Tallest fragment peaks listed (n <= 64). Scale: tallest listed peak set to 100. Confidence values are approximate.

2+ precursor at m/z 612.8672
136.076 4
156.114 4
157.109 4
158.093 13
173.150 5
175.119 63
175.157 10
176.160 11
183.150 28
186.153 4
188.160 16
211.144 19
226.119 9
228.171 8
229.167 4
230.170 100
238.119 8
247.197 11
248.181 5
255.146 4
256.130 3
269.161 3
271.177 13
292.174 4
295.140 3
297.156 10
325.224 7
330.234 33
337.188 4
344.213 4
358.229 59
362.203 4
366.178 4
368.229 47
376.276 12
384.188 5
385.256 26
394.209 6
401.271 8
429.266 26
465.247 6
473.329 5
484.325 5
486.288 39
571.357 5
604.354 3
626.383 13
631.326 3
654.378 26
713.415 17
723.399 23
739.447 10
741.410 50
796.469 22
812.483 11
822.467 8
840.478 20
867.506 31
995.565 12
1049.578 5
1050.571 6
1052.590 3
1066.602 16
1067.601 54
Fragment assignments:
m/z 175.119: y1 +R
m/z 385.256: y3 +PL
m/z 484.325: y4 +V
m/z 571.357: y5 +S
m/z 739.447: y7 +PA
m/z 796.469: y8 +G
m/z 867.506: y9 +A
m/z 358.229: b1 +(+229.16)-Q
m/z 429.266: b2 +A
m/z 486.288: b3 +G
m/z 654.378: b5 +PA
m/z 741.410: b6 +S
m/z 840.478: b7 +V
m/z 157.109: y1-H2O
m/z 158.093: y1-NH3
m/z 271.177: y2-NH3
m/z 368.229: y3-NH3
m/z 723.399: b6-H2O
m/z 822.467: b7-H2O
m/z 330.234: a1
m/z 401.271: a2
m/z 626.383: a5
m/z 713.415: a6
m/z 812.483: a7
m/z 604.354: parent-NH3++
m/z 183.150: internal PL-CO
m/z 211.144: internal PL
m/z 226.119: internal AGP
m/z 238.119: internal PAS-H2O
m/z 256.130: internal PAS
m/z 297.156: internal AGPA
m/z 230.170: intact tag
ID: (+229.16)-QAGPASVPLR
Estimated confidence: 99%
Mods: a TMT 6/10/11-plex tag on the N-terminus | Formula: C51[13C]4H94N15[15N]O15 | Error: +0.8 ppm | Matched intensity: 75% | Backbone bonds with an ion: 7 of 9 | Protein's organism: Mus musculus | Precursor neutral mass: 1223.720 Da

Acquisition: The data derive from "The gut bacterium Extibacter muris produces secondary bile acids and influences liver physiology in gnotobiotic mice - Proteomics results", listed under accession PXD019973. In terms of species, the sample is from Mus musculus. Mice were colonized from birth with the minimal microbiota Oligo-MM with or without Extibacter muris and fed a low-fat or high-fat diet for eight weeks. Liver proteomes were measured by TMT-labelled untargeted proteomics to assess the effect of E. muris colonization. Sample conditions: material: liver. Enzyme: trypsin. Acquisition was done on Q Exactive HF.